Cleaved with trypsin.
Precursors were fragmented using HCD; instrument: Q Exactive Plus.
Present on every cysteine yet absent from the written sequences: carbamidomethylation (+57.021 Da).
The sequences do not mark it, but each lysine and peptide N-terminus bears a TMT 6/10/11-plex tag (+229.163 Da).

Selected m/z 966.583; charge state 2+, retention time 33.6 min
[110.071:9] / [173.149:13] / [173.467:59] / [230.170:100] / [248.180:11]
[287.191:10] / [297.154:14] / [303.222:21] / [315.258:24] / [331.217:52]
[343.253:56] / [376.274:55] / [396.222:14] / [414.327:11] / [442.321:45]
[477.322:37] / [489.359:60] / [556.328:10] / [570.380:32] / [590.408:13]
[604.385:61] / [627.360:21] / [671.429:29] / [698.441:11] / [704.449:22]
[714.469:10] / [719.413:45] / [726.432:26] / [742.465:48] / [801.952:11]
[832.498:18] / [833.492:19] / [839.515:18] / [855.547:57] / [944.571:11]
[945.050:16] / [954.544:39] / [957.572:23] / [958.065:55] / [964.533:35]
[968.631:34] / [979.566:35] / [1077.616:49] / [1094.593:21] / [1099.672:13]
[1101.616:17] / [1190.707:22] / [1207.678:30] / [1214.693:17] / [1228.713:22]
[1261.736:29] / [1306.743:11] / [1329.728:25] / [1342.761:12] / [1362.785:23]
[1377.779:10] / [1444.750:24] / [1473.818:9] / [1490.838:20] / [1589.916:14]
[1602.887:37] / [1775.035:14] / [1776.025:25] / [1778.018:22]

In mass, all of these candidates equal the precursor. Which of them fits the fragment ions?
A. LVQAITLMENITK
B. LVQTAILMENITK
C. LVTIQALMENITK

(B)
The counts of b and y ions that match are 18 for A, 22 for B and 16 for C.

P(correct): 99%
Peak identities: {"y1": 376.274, "y2": 477.322, "y3": 590.408, "y4": 704.449, "y5": 833.492, "y6": 964.533, "y7": 1077.616, "y8": 1190.707, "y9": 1261.736, "y10": 1362.785, "y11": 1490.838, "y12": 1589.916, "b1": 343.253, "b2": 442.321, "b3": 570.380, "b4": 671.429, "b5": 742.465, "b6": 855.547, "b7": 968.631, "b8": 1099.672, "b9": 1228.713, "b10": 1342.761, "y11-NH3": 1473.818, "a1": 315.258, "a2": 414.327, "a5": 714.469, "precursor-H2O++": 957.572, "precursor-NH3++": 958.065, "whole tag": 230.170}